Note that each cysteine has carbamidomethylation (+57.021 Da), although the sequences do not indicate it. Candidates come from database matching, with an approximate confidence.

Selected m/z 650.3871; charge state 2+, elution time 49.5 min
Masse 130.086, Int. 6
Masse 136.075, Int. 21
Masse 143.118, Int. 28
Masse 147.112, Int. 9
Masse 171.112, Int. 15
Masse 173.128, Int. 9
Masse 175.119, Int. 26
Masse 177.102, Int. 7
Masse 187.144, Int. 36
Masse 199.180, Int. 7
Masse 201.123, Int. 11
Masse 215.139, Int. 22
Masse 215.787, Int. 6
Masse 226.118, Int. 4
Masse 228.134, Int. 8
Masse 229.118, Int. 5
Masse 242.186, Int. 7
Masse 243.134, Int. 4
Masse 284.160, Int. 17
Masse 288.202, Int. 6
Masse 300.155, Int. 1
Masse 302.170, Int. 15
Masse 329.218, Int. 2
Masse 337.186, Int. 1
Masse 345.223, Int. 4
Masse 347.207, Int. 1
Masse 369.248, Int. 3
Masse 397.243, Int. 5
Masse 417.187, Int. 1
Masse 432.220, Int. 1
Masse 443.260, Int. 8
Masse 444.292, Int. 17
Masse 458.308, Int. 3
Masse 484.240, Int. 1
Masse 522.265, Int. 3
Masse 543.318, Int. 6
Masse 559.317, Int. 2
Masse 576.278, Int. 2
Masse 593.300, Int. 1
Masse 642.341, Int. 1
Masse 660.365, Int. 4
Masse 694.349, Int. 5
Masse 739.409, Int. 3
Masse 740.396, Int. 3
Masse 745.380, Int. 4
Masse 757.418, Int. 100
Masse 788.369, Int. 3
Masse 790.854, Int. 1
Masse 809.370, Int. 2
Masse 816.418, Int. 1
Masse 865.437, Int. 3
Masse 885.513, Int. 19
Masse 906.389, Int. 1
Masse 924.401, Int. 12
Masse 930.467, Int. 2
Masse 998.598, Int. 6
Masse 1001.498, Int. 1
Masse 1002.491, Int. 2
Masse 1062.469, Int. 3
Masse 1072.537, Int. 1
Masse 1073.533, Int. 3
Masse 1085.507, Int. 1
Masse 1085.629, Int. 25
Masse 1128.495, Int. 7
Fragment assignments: {"y7": 757.418, "a2": 187.144, "internal-GL-CO": 143.118, "y1": 175.119, "y10": 1085.629, "b2": 215.139, "y8": 885.513, "y4": 444.292, "b3-H2O": 284.160, "b3": 302.170, "internal-GL": 171.112, "internal-IS": 201.123, "internal-IS-CO": 173.128, "y8++": 443.260, "internal-LK": 242.186, "y9": 998.598, "y10++": 543.318, "b4-H2O": 397.243, "y6": 660.365, "y7-NH3": 740.396, "y7-H2O": 739.409, "internal-SLK": 329.218, "y5": 559.317, "internal-PTDGL": 484.240}
Matches:
* TISLKPTDGLVR (confidence 99%)
PTMs: none
Theoretical neutral mass: 1298.7558 Da
Precursor mass error: +3.0 ppm
Bonds covered: 8 of 11
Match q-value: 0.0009
Residues whose order the peaks leave open: T1-I2, G9-V11

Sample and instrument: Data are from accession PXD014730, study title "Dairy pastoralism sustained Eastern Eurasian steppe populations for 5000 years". Proteolytic enzyme: trypsin. For these measurements the instrument was Q Exactive.